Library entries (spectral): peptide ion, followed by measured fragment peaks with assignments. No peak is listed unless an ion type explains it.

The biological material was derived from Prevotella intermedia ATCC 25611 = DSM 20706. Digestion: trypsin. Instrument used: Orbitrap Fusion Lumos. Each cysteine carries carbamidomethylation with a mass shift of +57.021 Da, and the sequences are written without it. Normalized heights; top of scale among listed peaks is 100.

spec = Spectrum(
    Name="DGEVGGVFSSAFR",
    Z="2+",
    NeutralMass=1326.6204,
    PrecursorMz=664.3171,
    mass_to_charge=np.array([102.055, 120.080, 129.102, 145.061, 157.097, 173.055, 175.119, 187.071, 201.123, 214.118, 229.118, 274.103, 284.088, 286.140, 302.098, 305.161, 313.187, 322.188, 373.173, 393.224, 401.166, 440.178, 458.188, 480.257, 497.198, 515.210, 567.288, 714.356, 813.425, 870.446, 909.455, 927.467, 1026.535]),
    RelativeIntensity=np.array([10, 5, 9, 4, 2, 18, 10, 5, 2, 3, 4, 7, 8, 2, 54, 2, 1, 2, 2, 3, 3, 2, 2, 5, 2, 3, 14, 42, 9, 25, 3, 100, 24]),
    ion=["immonium E", "immonium F", "int VG-CO", "a2", "int VG", "b2", "y1", "int GE", "int EV-CO", "int VGG", "int EV", "a3", "b3-H2O", "int GEV", "b3", "y2-NH3", "int VGGV", "y2", "a4", "y3", "b4", "b5-H2O", "b5", "y4", "b6-H2O", "b6", "y5", "y6", "y7", "y8", "y9-H2O", "y9", "y10"]
)
Confidence: 0.99

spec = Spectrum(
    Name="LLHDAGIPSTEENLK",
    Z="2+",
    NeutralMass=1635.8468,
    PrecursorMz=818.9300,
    mass_to_charge=np.array([110.071, 129.102, 130.086, 147.113, 199.180, 231.096, 251.151, 253.093, 260.197, 324.130, 346.224, 364.235, 366.176, 374.239, 381.152, 479.263, 544.225, 579.323, 607.319, 705.847, 720.404, 900.430, 917.459, 1087.561, 1158.601, 1273.625]),
    RelativeIntensity=np.array([44, 27, 9, 21, 11, 8, 9, 29, 9, 8, 9, 22, 8, 9, 17, 18, 9, 9, 25, 27, 28, 9, 100, 14, 26, 32]),
    ion=["immonium H", "y1-H2O", "y1-NH3", "y1", "a2", "int TE", "int LH", "int HD", "y2", "int HDA", "b3-H2O", "b3", "int LHD", "y3", "int HDAG", "b4", "int PSTEE", "a6", "b6", "y13^2", "b7", "y8-NH3", "y8", "y10", "y11", "y12"]
)
Confidence: 0.99

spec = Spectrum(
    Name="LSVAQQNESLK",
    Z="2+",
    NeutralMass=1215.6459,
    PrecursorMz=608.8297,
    mass_to_charge=np.array([86.096, 101.070, 129.102, 130.086, 143.117, 147.112, 159.112, 169.096, 171.112, 173.128, 183.112, 187.107, 200.102, 201.123, 243.108, 258.144, 260.196, 282.181, 299.171, 300.191, 347.228, 371.229, 414.714, 423.719, 450.726, 459.235, 476.271, 590.314, 700.363, 701.349, 718.372, 828.420, 829.406, 846.435, 900.438, 917.468, 1016.536, 1086.545, 1103.568]),
    RelativeIntensity=np.array([39, 8, 38, 9, 12, 24, 18, 5, 12, 33, 13, 14, 11, 45, 4, 8, 9, 42, 5, 12, 20, 7, 11, 5, 5, 5, 10, 27, 7, 17, 40, 12, 27, 53, 12, 100, 30, 5, 25]),
    ion=["immonium L/I", "immonium Q", "y1-H2O", "y1-NH3", "int VA-CO", "y1", "int SV-CO", "int SV-H2O", "int VA", "a2", "b2-H2O", "int SV", "int AQ", "b2", "int QN", "int SVA", "y2", "b3-H2O", "int VAQ", "b3", "y3", "b4", "y7-H2O^2", "y7^2", "y8-NH3^2", "y8^2", "y4", "y5", "y6-H2O", "y6-NH3", "y6", "y7-H2O", "y7-NH3", "y7", "y8-NH3", "y8", "y9", "y10-NH3", "y10"]
)
Confidence: 0.99